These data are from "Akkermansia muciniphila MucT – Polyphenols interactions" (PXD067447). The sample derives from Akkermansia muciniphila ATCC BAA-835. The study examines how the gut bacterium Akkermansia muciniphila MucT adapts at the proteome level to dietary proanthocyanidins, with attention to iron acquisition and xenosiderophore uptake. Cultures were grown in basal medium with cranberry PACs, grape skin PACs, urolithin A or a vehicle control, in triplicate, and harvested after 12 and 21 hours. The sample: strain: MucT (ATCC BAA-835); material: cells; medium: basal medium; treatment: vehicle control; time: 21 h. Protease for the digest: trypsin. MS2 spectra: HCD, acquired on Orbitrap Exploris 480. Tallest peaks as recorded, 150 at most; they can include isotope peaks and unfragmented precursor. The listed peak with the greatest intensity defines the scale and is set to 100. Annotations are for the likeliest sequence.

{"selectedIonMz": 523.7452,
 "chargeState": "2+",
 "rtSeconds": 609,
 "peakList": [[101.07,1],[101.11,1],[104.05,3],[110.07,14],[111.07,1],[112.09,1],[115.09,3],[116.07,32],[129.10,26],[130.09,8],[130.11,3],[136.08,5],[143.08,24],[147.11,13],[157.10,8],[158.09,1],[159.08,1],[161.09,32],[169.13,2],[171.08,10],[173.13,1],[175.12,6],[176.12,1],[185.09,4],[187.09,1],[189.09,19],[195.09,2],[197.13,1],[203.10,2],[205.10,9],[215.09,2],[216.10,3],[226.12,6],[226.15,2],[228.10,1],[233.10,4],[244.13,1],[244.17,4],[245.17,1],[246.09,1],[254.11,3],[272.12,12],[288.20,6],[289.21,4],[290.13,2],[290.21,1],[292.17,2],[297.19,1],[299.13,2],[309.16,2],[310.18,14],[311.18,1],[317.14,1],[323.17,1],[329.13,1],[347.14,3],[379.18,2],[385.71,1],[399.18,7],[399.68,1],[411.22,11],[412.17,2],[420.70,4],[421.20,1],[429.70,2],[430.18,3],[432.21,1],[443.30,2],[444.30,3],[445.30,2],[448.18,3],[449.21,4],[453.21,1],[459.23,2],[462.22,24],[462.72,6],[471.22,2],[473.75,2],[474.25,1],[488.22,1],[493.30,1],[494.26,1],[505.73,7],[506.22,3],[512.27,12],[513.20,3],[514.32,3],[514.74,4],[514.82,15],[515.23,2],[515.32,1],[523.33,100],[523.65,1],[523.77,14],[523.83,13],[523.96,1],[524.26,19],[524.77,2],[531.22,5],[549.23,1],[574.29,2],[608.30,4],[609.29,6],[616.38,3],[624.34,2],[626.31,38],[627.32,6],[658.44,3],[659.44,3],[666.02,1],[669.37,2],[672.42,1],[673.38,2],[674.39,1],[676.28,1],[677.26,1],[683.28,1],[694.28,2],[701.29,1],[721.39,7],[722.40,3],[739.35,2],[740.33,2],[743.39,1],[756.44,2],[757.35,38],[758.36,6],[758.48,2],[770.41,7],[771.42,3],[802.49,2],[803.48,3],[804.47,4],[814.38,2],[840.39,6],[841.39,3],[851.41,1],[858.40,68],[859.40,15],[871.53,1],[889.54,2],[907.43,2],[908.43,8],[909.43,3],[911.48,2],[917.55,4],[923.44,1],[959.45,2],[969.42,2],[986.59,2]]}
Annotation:
* 147.11 = y1 +K
* 310.18 = y2 +Y
* 411.22 = y3 +T
* 512.27 = y4 +T
* 626.31 = y5 +N
* 757.35 = y6 +M
* 379.18 = y6++
* 858.40 = y7 +T
* 429.70 = y7++
* 959.45 = y8 +T
* 189.09 = b2 +ST
* 290.13 = b3 +T
* 129.10 = y1-H2O
* 130.09 = y1-NH3
* 292.17 = y2-H2O
* 494.26 = y4-H2O
* 608.30 = y5-H2O
* 609.29 = y5-NH3
* 739.35 = y6-H2O
* 740.33 = y6-NH3
* 840.39 = y7-H2O
* 420.70 = y7-H2O++
* 471.22 = y8-H2O++
* 171.08 = b2-H2O
* 272.12 = b3-H2O
* 161.09 = a2
* 514.74 = parent-H2O++
* 185.09 = internal TT-H2O
* 203.10 = internal TT
* 205.10 = internal TM-CO
* 215.09 = internal TM-H2O
* 216.10 = internal NT
* 233.10 = internal TM
* 246.09 = internal MN
* 299.13 = internal NTT-H2O
* 317.14 = internal NTT
* 329.13 = internal TMN-H2O
* 347.14 = internal TMN
* 448.18 = internal TTMN
* 101.11 = imm(K)
* 104.05 = imm(M)
* 136.08 = imm(Y)
* 130.11 = y1-H2O 13C
* 311.18 = y2 13C
* 421.20 = y7-H2O++ 13C
* 627.32 = y5 13C
* 859.40 = y7 13C
Call: STTMNTTYK 99%
Mods: none
Monoisotopic mass: 1045.4750 Da
Bonds covered: 8 of 8
Protein match: Serine hydroxymethyltransferase (glyA, B2UM06)
Location: 2-10
Observed mass: 1045.476 Da